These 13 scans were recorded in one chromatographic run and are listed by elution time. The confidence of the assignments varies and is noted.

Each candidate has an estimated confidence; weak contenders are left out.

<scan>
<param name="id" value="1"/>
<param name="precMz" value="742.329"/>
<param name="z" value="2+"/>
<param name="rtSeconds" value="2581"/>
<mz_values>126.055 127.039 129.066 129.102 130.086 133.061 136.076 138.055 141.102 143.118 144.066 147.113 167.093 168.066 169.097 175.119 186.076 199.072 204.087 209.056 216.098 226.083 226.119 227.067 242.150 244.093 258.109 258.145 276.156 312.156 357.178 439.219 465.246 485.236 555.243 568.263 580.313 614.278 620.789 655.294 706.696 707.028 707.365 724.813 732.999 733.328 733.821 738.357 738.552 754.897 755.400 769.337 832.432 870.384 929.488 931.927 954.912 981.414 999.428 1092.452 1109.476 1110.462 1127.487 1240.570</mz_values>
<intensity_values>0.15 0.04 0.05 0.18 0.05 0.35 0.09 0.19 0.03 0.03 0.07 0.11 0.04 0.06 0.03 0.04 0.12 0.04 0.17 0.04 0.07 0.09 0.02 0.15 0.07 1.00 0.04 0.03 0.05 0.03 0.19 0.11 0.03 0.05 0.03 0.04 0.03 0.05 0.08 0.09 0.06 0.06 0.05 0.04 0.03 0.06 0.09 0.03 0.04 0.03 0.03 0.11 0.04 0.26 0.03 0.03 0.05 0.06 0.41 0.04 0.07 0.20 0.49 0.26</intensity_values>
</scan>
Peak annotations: b2 (244.093), y9 (1127.487), y8 (999.428), y7 (870.384), y10 (1240.570), y9-NH3 (1110.462), b3 (357.178), y1-H2O (129.102), b2-NH3 (227.067), y6 (769.337), y3 (439.219), y1 (147.113), y5 (655.294), p-NH3²⁺ (733.821), imm Y (136.076), b2-H2O (226.083), y10²⁺ (620.789), y9-H2O (1109.476), int. QI (242.150), a2 (216.098), p-H2O²⁺ (733.328), y8-H2O (981.414), y1-NH3 (130.086), y2 (276.156), b5 (614.278), b4 (485.236), int. QE (258.109), y4 (568.263), y9-H2O²⁺ (555.243), y2-H2O (258.145)
Suggested sequence: DQIQETNSEYEK
Assignment confidence: 99%
Formula: C61H94N16O27
Backbone bonds with an ion: 10 of 11
Species: Bombyx mori

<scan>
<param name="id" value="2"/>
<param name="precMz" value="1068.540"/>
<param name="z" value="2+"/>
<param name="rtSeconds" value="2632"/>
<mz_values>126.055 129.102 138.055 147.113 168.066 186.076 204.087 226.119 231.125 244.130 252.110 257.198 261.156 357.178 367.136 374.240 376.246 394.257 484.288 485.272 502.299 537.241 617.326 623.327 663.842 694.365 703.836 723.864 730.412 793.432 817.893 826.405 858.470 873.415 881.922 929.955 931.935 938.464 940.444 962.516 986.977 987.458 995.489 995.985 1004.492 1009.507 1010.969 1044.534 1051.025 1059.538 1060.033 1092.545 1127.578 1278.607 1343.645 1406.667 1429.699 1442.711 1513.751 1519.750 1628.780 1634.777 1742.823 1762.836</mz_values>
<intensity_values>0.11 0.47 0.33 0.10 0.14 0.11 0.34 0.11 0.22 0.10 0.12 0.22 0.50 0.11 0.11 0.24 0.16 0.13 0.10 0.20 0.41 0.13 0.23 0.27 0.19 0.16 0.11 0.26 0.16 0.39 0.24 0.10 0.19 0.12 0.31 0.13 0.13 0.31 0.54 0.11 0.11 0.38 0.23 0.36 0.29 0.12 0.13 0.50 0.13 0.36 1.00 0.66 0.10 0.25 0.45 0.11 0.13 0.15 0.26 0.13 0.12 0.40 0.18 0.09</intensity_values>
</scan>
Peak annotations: y15²⁺ (940.444), y2 (261.156), y1-H2O (129.102), y13-NH3 (1634.777), p-H2O²⁺ (1059.538), y16-NH3²⁺ (995.985), b14²⁺ (881.922), b15²⁺ (938.464), y16²⁺ (1004.492), y13-NH3²⁺ (817.893), y3 (374.240), y5 (617.326), b16²⁺ (995.489), b4 (485.272), y15-NH3²⁺ (931.935), b12 (1519.750), int. ENI (357.178), y11-NH3²⁺ (703.836), y13²⁺ (826.405), y1 (147.113), y2-NH3 (244.130), b14 (1762.836)
Suggested sequence: QKVEDLMFRNEEENINK
Assignment confidence: 90%
Formula: C90H146N26O32S
Backbone bonds with an ion: 7 of 16

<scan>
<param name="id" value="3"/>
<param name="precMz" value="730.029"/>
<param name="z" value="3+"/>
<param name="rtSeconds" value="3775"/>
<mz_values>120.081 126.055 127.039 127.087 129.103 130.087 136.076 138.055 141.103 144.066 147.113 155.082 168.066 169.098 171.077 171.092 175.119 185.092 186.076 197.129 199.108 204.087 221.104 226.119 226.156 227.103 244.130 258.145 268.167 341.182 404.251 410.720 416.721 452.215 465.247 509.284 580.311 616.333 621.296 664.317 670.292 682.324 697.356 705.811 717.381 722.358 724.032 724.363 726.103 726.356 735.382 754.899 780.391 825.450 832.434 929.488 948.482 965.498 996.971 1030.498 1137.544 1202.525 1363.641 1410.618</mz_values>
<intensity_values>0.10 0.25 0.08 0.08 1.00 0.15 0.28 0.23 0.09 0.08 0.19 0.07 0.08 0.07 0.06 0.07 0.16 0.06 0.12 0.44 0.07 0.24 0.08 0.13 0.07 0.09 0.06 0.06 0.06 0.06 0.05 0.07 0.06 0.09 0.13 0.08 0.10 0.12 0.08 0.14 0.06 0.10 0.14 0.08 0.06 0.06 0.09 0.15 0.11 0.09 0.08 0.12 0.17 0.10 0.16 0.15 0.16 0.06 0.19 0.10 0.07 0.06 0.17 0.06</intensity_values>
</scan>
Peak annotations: y1-H2O (129.103), y1 (147.113), y12 (1363.641), p-NH3³⁺ (724.363), y1-NH3 (130.087), b6 (697.356), y5 (616.333), y18²⁺ (1030.498), imm F (120.081), y12²⁺ (682.324), b7 (825.450), p-H2O³⁺ (724.032), b4-H2O (452.215), b4-NH3²⁺ (227.103), b2 (226.156), b3-H2O²⁺ (169.098), y10 (1137.544), y8 (965.498), int. PDK (341.182), y2-H2O (258.145), y6 (717.381), y3 (404.251)
Suggested sequence: KPEDNLKPEGDFTTPDKEK
Assignment confidence: 99%
Formula: C95H150N24O35
Backbone bonds with an ion: 10 of 18

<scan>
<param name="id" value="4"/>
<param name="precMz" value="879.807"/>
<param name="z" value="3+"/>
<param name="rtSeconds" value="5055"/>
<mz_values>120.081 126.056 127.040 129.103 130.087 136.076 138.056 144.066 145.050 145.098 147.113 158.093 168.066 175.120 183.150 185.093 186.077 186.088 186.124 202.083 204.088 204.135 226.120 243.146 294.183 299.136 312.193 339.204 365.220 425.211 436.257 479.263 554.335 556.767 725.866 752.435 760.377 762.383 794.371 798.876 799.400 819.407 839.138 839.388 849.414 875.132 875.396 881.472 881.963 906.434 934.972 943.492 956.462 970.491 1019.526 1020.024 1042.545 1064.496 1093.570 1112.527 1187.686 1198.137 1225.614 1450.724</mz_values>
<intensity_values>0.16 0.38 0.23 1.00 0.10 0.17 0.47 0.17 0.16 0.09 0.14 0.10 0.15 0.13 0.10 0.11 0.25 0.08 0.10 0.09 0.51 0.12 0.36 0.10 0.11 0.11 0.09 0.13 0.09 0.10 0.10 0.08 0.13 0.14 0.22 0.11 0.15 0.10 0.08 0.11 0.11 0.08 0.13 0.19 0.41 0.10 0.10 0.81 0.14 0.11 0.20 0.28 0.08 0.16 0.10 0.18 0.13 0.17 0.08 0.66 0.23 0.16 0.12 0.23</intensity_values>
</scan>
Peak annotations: y1-H2O (129.103), y9 (1112.527), b3-NH3 (226.120), y17²⁺ (943.492), b13 (1187.686), y12 (1450.724), y12²⁺ (725.866), y17-NH3²⁺ (934.972), y22²⁺ (1198.137), y1 (147.113), y9²⁺ (556.767), int. PQL (339.204), y19²⁺ (1042.545), b6 (554.335), y10 (1225.614), int. PPV (294.183), b8 (752.435), y6 (799.400), y1-NH3 (130.087), b5-NH3 (436.257), b3 (243.146), int. PIT (312.193), int. PPVA (365.220)
Suggested sequence: GGKPITPTPPVAAPQLPTDEHKEEK
Assignment confidence: 90%
Formula: C117H189N31O38
Backbone bonds with an ion: 8 of 24
Species: Bombyx mori

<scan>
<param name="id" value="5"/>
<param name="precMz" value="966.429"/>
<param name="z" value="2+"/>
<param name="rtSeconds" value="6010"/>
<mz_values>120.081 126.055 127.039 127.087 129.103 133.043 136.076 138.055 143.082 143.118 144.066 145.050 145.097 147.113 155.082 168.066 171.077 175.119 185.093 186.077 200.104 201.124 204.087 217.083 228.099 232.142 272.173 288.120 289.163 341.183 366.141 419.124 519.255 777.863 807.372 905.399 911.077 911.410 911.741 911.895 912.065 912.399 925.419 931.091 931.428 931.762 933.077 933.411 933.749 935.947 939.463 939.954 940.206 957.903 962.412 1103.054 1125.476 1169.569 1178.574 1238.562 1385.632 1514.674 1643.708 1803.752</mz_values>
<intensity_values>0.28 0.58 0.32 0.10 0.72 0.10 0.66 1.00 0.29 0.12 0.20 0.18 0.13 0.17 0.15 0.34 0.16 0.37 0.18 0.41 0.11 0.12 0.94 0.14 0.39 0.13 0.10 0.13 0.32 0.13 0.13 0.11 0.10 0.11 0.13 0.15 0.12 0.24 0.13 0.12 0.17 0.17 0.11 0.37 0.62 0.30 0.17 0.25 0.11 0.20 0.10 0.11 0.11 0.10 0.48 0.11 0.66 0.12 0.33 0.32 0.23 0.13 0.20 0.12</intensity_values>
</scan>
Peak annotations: y10 (1125.476), imm Y (136.076), y9 (962.412), y1 (175.119), y2 (289.163), y11 (1238.562), imm F (120.081), y12 (1385.632), y8 (905.399), b6 (807.372), y13 (1514.674), y15 (1803.752), int. C(+57.02)EE (419.124), imm C(cam) (133.043)
Suggested sequence: KC(+57.02)EEFIYGGC(+57.02)LGNDNR
Assignment confidence: 99%
Formula: C80H122N24O28S2
Backbone bonds with an ion: 9 of 15
Species: Bombyx mori

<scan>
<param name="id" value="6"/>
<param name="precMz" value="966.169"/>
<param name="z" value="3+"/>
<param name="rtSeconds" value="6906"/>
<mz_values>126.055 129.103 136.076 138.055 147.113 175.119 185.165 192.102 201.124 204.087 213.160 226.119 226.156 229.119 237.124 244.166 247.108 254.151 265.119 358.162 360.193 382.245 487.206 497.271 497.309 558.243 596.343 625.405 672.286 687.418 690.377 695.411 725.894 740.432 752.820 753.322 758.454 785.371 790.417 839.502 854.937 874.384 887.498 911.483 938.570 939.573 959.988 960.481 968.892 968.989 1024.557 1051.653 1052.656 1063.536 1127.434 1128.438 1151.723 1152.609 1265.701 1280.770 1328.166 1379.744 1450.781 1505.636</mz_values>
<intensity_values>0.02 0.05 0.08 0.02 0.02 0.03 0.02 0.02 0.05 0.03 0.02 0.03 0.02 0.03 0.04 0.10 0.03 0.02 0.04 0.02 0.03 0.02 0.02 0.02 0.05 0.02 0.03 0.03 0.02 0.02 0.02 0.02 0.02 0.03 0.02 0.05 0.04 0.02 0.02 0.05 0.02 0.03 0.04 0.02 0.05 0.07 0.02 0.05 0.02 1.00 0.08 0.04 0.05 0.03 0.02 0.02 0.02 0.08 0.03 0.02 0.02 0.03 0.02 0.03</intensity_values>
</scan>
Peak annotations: y2 (244.166), imm Y (136.076), y9 (938.570), p-NH3³⁺ (960.481), y5 (497.309), y1-H2O (129.103), y8 (839.502), y10 13C (1052.656), b2 (265.119), y10 (1051.653), a2 (237.124), y6 (625.405), y7 (740.432), b2-H2O (247.108), b3-H2O (360.193), int. DIE (358.162), y1 (147.113), b15²⁺ (752.820), y2-H2O (226.156), y4-H2O (382.245), int. PGV (254.151)
Suggested sequence: YTISASNAHGNDSADIEVIVVDKPGVPK
Assignment confidence: 90%
Formula: C126H202N34O44
Backbone bonds with an ion: 10 of 27

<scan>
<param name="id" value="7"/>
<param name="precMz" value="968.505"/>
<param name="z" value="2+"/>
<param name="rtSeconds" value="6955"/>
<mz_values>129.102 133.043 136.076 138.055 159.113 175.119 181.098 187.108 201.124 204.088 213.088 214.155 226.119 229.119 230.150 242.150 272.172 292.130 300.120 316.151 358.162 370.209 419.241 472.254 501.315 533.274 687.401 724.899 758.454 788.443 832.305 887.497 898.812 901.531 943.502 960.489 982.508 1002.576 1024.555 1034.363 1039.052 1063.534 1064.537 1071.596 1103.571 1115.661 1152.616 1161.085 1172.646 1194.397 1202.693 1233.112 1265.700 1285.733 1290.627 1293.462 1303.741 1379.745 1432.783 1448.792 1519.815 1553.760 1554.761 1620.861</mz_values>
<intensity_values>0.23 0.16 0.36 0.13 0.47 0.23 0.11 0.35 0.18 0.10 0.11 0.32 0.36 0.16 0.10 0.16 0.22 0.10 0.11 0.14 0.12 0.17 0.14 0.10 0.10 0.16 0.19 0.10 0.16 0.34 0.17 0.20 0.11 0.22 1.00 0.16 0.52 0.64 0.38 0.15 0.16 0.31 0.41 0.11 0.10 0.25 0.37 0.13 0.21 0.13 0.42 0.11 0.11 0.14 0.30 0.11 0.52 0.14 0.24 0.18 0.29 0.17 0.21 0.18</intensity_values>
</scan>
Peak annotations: y8 (1002.576), y11 (1303.741), a2 (159.113), y10 (1202.693), b2 (187.108), y6 (788.443), y13 (1519.815), y9 (1115.661), y12 (1432.783), y1 (175.119), y2 (272.172), y7 (901.531), y5 (687.401), y14 (1620.861), y11-H2O (1285.733), b3 (316.151), y4 (501.315)
Suggested sequence: SVETSETSITITWTKPR
Assignment confidence: 99%
Formula: C84H138N22O30
Backbone bonds with an ion: 14 of 16
Probably mixed in: SFHC(+57.02)DGQSDC(+57.02)VDGSDEIGC(+57.02)AQVYITKPPQPSYVR (4+), giving b7 (832.305), y8 (943.502), b9 (1034.363), y9 (1071.596), y10 (1172.646), b10 (1194.397), b11 (1293.462), y12 (1448.792)

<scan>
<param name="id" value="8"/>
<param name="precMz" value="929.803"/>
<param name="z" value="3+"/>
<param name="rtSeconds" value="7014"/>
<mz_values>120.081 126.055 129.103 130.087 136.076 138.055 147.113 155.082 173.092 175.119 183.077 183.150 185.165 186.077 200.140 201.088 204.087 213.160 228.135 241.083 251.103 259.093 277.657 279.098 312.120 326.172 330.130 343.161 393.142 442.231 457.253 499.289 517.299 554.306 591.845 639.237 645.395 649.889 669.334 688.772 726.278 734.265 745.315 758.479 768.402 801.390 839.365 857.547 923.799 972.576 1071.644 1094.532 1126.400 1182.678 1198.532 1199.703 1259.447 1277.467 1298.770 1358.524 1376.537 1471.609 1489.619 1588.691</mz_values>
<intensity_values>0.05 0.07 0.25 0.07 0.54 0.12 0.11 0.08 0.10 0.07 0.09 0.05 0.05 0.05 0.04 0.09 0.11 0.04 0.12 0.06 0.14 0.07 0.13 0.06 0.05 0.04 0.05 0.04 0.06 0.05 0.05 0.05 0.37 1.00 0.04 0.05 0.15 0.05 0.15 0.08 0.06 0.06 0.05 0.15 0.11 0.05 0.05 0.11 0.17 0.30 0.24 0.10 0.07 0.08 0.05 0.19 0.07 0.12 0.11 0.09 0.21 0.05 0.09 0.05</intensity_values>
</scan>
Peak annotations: y5 (517.299), y9 (972.576), y1-H2O (129.103), y10 (1071.644), b12 (1376.537), y11 (1199.703), p-H2O³⁺ (923.799), y6 (645.395), y7 (758.479), b11 (1277.467), int. VQ (228.135), y12 (1298.770), y1 (147.113), y8 (857.547), a2 (173.092), b2 (201.088), b13 (1489.619), b2-H2O (183.077), b12-H2O (1358.524), y11-NH3 (1182.678), b12²⁺ (688.772), b11-H2O (1259.447), y1-NH3 (130.087), int. EE (259.093), int. EE-H2O (241.083), b3-H2O (312.120), b3 (330.130), b11²⁺ (639.237), y5-H2O (499.289), y12²⁺ (649.889), int. VQVD (442.231), b13²⁺ (745.315), int. VI-CO (185.165), b14 (1588.691), b13-H2O (1471.609), y11-NH3²⁺ (591.845), int. VQ-CO (200.140), int. QVD (343.161), int. VI (213.160)
Suggested sequence: EAEEEDDDKSEVIVQVDVLKPSSVK
Assignment confidence: 99%
Formula: C118H195N29O48
Backbone bonds with an ion: 13 of 24

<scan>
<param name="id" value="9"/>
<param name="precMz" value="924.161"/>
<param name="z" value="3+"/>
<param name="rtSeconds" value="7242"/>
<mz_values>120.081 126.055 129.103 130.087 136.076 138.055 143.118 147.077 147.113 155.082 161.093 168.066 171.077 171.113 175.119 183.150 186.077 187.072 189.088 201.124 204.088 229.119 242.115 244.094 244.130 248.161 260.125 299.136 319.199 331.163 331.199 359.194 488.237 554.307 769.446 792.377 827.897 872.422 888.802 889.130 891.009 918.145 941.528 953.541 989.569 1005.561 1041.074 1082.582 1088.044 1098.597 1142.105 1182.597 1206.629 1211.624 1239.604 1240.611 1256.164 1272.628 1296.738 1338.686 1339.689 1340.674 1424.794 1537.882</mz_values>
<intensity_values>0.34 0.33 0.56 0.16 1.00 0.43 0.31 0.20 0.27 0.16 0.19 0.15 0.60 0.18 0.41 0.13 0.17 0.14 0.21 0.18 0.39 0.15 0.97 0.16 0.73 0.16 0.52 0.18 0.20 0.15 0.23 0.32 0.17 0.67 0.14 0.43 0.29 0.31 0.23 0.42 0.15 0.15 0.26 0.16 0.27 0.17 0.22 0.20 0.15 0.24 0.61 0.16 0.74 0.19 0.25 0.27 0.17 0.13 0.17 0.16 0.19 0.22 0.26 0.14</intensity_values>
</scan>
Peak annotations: b3-H2O (242.115), y25²⁺ (1206.629), int. SGV (244.130), y24²⁺ (1142.105), b2-H2O (171.077), y1-H2O (129.103), b3 (260.125), b4 (359.194), int. AV-CO (143.118), y10 (989.569), y1 (147.113), y20²⁺ (941.528), y15 (1424.794), y23²⁺ (1098.597), a4 (331.199), y22²⁺ (1041.074), b2 (189.088), y3 (319.199), a2 (161.093), int. AV (171.113), int. IS (201.124), b5 (488.237), y13 (1296.738), y26²⁺ (1256.164), y21²⁺ (1005.561), y1-NH3 (130.087), y2 (248.161), int. VE (229.119), p-H2O³⁺ (918.145), y19²⁺ (891.009), y16 (1537.882), int. DA (187.072), y16²⁺ (769.446)
Suggested sequence: TSAVESDAQTSGVLGAGHISTIQGAIATK
Assignment confidence: 99%
Formula: C116H196N34O44
Backbone bonds with an ion: 16 of 28
Species: Bombyx mori

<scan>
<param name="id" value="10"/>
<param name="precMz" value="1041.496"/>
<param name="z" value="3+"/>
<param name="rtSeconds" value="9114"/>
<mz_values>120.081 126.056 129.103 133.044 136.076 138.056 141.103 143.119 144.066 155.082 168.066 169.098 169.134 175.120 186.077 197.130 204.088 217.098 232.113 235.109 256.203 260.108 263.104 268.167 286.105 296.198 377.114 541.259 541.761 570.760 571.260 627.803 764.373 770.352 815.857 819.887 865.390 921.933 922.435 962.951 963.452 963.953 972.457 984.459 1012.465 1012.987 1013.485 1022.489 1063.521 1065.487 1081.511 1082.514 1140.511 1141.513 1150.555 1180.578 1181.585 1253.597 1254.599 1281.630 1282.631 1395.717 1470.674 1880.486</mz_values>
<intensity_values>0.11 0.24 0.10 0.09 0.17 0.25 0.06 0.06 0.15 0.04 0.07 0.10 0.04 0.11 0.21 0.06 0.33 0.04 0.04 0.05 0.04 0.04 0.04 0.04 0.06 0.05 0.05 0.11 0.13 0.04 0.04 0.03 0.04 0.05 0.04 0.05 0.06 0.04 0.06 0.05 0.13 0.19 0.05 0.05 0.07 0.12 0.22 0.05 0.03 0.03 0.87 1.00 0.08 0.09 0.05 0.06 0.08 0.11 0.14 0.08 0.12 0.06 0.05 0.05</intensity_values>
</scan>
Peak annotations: y9 13C (1082.514), y9 (1081.511), b18-NH3²⁺ 13C (1013.485), b17-NH3²⁺ 13C (963.953), imm Y (136.076), b11 13C (1254.599), b17-NH3²⁺ (963.452), y9²⁺ 13C (541.761), b18-NH3²⁺ (1012.987), y11 13C (1282.631), imm F (120.081), b11 (1253.597), y9²⁺ (541.259), y1 (175.120), imm C(cam) (133.044), b10 13C (1141.513), b10 (1140.511), y11 (1281.630), y10 13C (1181.585), y10 (1180.578), a2 (235.109), int. SEC(+57.02) (377.114), y8 (984.459), b17-H2O²⁺ (962.951), b10²⁺ 13C (571.260), y6 (764.373), b10²⁺ (570.760), b2 (263.104)
Suggested sequence: DFAEINHGQQISEC(+57.02)VITVPGYFNQAER
Assignment confidence: 90%
Formula: C136H204N38O45S
Backbone bonds with an ion: 9 of 26
Species: Bombyx mori

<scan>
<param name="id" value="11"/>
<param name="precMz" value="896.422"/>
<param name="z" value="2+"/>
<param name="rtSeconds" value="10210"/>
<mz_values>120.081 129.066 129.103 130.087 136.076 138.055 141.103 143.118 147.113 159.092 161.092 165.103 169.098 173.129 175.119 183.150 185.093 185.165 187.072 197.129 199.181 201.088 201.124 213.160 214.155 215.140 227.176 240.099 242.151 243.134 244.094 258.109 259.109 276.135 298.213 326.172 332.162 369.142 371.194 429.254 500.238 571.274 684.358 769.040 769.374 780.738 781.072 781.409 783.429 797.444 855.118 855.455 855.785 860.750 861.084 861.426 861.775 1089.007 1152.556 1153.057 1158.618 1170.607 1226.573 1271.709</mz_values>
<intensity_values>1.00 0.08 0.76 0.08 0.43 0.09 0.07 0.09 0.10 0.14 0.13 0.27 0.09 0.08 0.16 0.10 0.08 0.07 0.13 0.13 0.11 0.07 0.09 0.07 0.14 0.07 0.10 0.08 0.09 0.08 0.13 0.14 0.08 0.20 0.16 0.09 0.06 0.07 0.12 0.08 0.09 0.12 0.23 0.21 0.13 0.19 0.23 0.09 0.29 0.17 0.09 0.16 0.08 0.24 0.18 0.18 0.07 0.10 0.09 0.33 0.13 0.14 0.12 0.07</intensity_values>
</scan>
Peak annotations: b8-H2O (783.429), b3 (298.213), y2 (161.092), a2 (199.181), b2 (227.176), b4 (429.254)
Suggested sequence: LIAMLTASAEEEEGGEAA
Assignment confidence: 60%
Alternatives: something unlisted [40%]

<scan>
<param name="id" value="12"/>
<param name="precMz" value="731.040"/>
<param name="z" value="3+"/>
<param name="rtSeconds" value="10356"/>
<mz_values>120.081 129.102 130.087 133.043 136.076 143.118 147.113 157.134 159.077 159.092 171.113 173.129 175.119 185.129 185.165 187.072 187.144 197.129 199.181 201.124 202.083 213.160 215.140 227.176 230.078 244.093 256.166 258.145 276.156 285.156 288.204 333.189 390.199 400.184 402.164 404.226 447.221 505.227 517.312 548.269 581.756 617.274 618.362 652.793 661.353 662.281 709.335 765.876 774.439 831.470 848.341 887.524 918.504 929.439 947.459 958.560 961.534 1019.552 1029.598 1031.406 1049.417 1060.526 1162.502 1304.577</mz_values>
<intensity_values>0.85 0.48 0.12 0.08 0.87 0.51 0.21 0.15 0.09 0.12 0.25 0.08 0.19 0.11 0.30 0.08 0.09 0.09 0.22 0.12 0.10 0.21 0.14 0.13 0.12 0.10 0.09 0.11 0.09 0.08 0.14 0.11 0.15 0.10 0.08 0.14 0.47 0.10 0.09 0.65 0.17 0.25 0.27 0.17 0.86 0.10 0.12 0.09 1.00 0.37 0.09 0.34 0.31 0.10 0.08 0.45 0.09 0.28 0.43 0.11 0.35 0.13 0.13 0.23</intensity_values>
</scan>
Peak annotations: y7 (774.439), y6 (661.353), imm F (120.081), y5 (548.269), a2 (143.118), y1-H2O (129.102), y4 (447.221), y9 (958.560), y10 (1029.598), b10 (1049.417), y8 (887.524), b2 (171.113), b13 (1304.577), int. II-CO (199.181), y1 (147.113), int. IA-CO (157.134), y3 (390.199), int. IT (215.140), int. II (227.176), b11 (1162.502), y20²⁺ (1060.526), int. ND (230.078), y1-NH3 (130.087), y2-H2O (258.145), int. IA (185.129), b10-H2O (1031.406), b4 (400.184), int. SN (202.083), int. NE (244.093), b6 (662.281), y2 (276.156), b8 (848.341), int. IAA (256.166), int. IT-H2O (197.129), int. IT-CO (187.144), int. TG (159.077), int. DA (187.072), int. TGNE (402.164), b3 (285.156)
Suggested sequence: AVNDFDADSNIAAIIITGNEK
Assignment confidence: 99%
Formula: C94H151N25O35
Backbone bonds with an ion: 17 of 20

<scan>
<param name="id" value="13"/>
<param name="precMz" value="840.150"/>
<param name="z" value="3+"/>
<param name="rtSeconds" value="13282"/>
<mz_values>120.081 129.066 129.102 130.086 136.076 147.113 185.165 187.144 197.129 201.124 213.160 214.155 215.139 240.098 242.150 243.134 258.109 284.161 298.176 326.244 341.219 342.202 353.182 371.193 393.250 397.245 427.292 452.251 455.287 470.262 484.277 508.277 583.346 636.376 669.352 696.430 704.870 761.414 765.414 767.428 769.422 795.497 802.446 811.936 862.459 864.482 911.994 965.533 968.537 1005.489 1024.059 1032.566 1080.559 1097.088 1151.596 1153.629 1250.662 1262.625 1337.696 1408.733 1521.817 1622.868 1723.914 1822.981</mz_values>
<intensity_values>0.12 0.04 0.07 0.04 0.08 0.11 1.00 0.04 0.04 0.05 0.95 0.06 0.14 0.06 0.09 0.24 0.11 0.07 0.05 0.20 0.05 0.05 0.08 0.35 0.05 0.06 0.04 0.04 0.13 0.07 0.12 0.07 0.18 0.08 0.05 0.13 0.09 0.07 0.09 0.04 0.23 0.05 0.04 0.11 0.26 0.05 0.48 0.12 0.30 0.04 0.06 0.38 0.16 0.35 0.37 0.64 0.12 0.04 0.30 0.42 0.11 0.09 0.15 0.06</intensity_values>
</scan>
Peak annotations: a2 (185.165), b2 (213.160), y21²⁺ (1153.629), y17²⁺ (911.994), y13 (1408.733), y19²⁺ (1032.566), y10 (1151.596), y20²⁺ (1097.088), int. LEQ (371.193), y18²⁺ (968.537), y12 (1337.696), y16²⁺ (862.459), int. LE (243.134), y21³⁺ (769.422), b3 (326.244), b5 (583.346), y9 (1080.559), y16 (1723.914), int. TI (215.139), b4 (455.287), b6 (696.430), imm F (120.081), y8 (965.533), int. LEQI (484.277), y11 (1250.662), int. EQ (258.109), y14 (1521.817), y15²⁺ (811.936), y1 (147.113), y15 (1622.868), y13²⁺ (704.870), int. QI (242.150), y6 (765.414), y5 (636.376), int. LEQ-H2O (353.182), y1-H2O (129.102), int. VLEQ (470.262), y4 (508.277), y14²⁺ (761.414), y17 (1822.981), int. EQ-H2O (240.098), y19-NH3²⁺ (1024.059), int. QI-CO (214.155), y3 (393.250), y12²⁺ (669.352), y7 (864.482), int. VLE (342.202), int. VT (201.124), int. QIV (341.219), b7 (795.497), y1-NH3 (130.086), int. TI-CO (187.144), y3²⁺ (197.129), a4 (427.292), y22³⁺ (802.446)
Suggested sequence: LVLEQIVTTIASVADTVEKDFVK
Assignment confidence: 99%
Formula: C114H192N26O37
Backbone bonds with an ion: 21 of 22
Species: Bombyx mori

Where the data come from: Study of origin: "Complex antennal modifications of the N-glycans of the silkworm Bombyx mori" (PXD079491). Taxonomy: Bombyx mori. The study characterises the N-glycome and N-glycoproteome of the silkworm Bombyx mori larvae and pupae, including virus-susceptible and virus-resistant strains, and finds glucuronylated and phosphorylcholine-modified glycans. The deposited run is a HILIC-enriched tryptic glycopeptide sample used to identify which proteins carry these glycans. Recorded for this sample: extract: HILIC glycopeptide enrichment, trypsin in-solution digest. enzyme=trypsin. Measured on Q Exactive HF (HCD).